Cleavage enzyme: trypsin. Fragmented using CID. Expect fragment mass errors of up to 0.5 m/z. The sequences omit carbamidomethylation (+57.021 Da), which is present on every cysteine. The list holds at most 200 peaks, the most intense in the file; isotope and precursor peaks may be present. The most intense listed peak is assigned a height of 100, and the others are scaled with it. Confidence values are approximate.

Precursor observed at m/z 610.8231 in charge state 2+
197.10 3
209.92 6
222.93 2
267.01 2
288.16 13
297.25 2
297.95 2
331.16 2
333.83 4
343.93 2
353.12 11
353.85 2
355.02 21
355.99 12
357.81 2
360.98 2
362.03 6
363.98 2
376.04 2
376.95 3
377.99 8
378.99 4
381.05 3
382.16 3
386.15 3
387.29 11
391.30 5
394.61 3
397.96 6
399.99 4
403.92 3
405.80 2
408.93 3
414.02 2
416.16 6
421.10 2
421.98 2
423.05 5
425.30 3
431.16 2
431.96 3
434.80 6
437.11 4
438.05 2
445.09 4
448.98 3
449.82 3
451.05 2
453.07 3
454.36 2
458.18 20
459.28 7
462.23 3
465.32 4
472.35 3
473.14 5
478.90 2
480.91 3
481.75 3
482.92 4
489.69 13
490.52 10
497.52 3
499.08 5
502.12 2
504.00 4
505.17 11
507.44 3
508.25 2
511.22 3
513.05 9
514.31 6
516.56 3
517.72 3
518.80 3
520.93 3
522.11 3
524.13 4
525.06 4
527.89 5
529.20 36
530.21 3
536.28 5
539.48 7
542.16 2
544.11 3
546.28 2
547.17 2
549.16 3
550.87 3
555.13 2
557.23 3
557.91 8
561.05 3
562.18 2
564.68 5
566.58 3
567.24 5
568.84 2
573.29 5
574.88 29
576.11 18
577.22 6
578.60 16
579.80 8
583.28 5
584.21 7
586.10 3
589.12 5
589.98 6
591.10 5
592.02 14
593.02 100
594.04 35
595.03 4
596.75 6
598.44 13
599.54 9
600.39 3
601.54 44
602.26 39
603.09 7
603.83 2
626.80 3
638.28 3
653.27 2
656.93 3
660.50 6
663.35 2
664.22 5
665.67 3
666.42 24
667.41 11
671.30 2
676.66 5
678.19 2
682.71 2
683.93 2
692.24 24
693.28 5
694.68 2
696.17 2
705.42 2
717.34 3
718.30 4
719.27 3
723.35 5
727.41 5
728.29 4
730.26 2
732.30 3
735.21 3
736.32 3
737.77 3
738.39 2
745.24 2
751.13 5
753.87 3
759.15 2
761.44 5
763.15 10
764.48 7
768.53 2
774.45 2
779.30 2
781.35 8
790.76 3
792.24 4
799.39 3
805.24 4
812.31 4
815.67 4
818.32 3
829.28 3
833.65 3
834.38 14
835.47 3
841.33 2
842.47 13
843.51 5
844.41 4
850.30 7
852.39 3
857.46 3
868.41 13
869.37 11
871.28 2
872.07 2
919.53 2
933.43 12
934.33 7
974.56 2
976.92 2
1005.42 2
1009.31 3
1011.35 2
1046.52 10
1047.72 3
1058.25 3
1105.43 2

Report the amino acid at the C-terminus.
Arginine [R].

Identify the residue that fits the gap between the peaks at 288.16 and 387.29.
The match is valine (V): gap 99.13, residue mass 99.07.

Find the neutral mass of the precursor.
1219.632 Da, obtained as 2 × (m/z − 1.00728).

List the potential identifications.
[Gln->pyro-Glu]-QIQSDHAAVLR
Estimated confidence: almost certain, 99%

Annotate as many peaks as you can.
a2 197.10, y2 288.16, b3 353.12, y3 387.29, y4 458.18, y4 13C 459.28, y9-18^2 489.69, y5 529.20, y5 13C 530.21, p-18^2 601.54, y6 666.42, y6 13C 667.41, b6 692.24, b6 13C 693.28, b7 763.15, y7 781.35, b8 834.38, b8 13C 835.47, y8 868.41, b9 933.43, b9 13C 934.33, b10 1046.52

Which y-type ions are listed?
y2, y3, y4, y5, y6, y7 and y8.

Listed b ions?
b3, b6, b7, b8, b9 and b10.

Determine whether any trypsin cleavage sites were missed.
None were missed.